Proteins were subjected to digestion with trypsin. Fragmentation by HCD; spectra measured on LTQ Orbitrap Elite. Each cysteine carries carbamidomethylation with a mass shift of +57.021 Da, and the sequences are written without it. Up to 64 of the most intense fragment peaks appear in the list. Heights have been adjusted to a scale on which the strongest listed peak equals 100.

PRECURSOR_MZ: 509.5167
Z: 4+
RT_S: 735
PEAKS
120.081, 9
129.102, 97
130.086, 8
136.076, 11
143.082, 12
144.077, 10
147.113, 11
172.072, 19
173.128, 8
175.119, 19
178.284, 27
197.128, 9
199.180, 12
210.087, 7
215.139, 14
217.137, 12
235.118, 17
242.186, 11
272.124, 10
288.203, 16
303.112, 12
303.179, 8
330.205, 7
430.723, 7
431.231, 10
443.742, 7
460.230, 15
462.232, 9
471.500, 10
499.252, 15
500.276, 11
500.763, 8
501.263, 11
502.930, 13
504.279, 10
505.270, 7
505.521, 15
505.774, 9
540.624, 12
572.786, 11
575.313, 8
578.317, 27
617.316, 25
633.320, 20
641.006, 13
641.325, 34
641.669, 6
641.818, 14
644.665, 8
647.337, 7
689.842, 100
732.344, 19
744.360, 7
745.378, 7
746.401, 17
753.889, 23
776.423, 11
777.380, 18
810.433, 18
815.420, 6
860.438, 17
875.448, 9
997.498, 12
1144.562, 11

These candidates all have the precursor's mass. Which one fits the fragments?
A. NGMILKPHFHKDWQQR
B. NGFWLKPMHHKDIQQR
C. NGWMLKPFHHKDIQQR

Candidate A.

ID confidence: 99%
Peak labels:
120.081,immonium F
144.077,a2
172.072,b2
175.119,y1
235.118,PH internal
242.186,LK internal
303.112,b3
303.179,y2
430.723,y6++
460.230,y10+++
499.252,y7++
502.930,y11+++
540.624,y12+++
572.786,y8++
578.317,y13+++
617.316,y4
641.006,y15+++
647.337,PHFHK internal
689.842,y10++
732.344,y5
745.378,y11-NH3++
753.889,y11++
810.433,y12++
860.438,y6
997.498,y7
1144.562,y8